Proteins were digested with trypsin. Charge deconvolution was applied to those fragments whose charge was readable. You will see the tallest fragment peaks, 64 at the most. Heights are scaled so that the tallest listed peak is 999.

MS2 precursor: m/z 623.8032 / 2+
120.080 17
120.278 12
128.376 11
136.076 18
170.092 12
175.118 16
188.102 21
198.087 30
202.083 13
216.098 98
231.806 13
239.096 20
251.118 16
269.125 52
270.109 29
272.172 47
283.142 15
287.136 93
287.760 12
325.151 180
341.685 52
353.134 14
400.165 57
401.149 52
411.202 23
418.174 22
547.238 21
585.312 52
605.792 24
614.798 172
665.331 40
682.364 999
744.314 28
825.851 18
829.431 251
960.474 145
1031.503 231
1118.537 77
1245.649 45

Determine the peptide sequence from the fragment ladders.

Charge 2+ and m/z 623.8032 put the neutral mass of the precursor at 1245.592 Da.

y ions read from the C-terminal end; the starting point is water plus a proton (19.018):
y1 175.118: +156.100 = R
y2 272.172: +97.054 = P
y? 585.312: +313.140 = an unassigned stretch
y? 682.364: +97.052 = P
y? 829.431: +147.067 = F
y? 960.474: +131.043 = M
y? 1031.503: +71.029 = A
y? 1118.537: +87.034 = S
From the last y ion to the whole peptide (MH+): 128.06 = Q

Reading the b ions from the N-terminus, with a proton (1.007) as the start:
b2 216.098: +215.091 = tentatively N + T, or Q + S, order unknown
b3 287.136: +71.038 = A
b4 418.174: +131.038 = M

Partial sequence: QSAMFP[313.140 Da]PR.

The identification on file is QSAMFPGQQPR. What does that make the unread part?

313.140: GQQ, 313.139 by calculation
The peptide's calculated mass is 1245.592 Da.

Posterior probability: 99%
Annotation:
* 682.364 = y6
* 829.431 = y7
* 1031.503 = y9
* 614.798 = precursor-H2O^2
* 960.474 = y8
* 216.098 = b2
* 287.136 = b3
* 1118.537 = y10
* 400.165 = b4-H2O
* 269.125 = b3-H2O
* 585.312 = y5
* 341.685 = y6^2
* 401.149 = b4-NH3
* 272.172 = y2
* 665.331 = y6-NH3
* 198.087 = b2-H2O
* 270.109 = b3-NH3
* 418.174 = b4
* 188.102 = a2
* 547.238 = b5-H2O
* 120.080 = F immonium
* 175.118 = y1
* 283.142 = int PGQ